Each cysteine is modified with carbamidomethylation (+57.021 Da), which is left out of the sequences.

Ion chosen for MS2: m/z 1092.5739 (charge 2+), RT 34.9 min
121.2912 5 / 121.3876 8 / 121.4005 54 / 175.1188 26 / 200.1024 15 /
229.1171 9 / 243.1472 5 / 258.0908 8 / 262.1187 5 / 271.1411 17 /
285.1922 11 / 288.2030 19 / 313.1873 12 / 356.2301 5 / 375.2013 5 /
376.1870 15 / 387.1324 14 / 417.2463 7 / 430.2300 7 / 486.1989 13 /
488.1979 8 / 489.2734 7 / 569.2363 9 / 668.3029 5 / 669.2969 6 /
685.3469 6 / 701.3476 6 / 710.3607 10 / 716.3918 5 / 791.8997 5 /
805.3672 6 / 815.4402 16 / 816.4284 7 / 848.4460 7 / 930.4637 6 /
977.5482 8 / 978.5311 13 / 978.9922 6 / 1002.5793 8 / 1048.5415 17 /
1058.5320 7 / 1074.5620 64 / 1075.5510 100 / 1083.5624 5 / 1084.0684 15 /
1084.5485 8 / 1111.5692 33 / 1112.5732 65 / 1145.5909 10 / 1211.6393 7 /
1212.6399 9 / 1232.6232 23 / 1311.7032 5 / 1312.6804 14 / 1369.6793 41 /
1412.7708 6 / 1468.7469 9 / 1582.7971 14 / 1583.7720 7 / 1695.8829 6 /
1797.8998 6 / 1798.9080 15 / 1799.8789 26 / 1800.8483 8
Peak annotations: 175.1188 -> y1; 815.4402 -> y7; 930.4637 -> y8; 1145.5909 -> y10; 1232.6232 -> y11; 1369.6793 -> y12; 1468.7469 -> y13; 1582.7971 -> y14; 791.8997 -> y14 2+; 1695.8829 -> y15; 848.4460 -> y15 2+; 978.5311 -> y17 2+; 229.1171 -> b2; 376.1870 -> b3; 489.2734 -> b4; 716.3918 -> b6; 1083.5624 -> precursor-H2O 2+; 1084.0684 -> precursor-NH3 2+
Sequences that fit:
#1 VEFLLNVHSSKDEVQNAVR: 99%
Formula: C95H154N28O31 | Calculated monoisotopic mass: 2183.1335 Da | Mass error: -0.1 ppm | Intensity explained: 25% | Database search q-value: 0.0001 | From protein: Collagen alpha-3(VI) chain (COL6A3, E1BB91) | Protein positions: 1281-1299 | Species: Bos taurus | Stretches of unproven order: V1-E2, S10-K11, E13-V18

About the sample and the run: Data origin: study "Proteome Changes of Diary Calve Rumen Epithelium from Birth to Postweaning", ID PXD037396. The sample derives from Bos taurus. Conditions of this sample: strain: Holstein; material: rumen epithelium. The proteins underwent trypsin digestion. Instrument used: Q Exactive HF. Fragmentation used: HCD.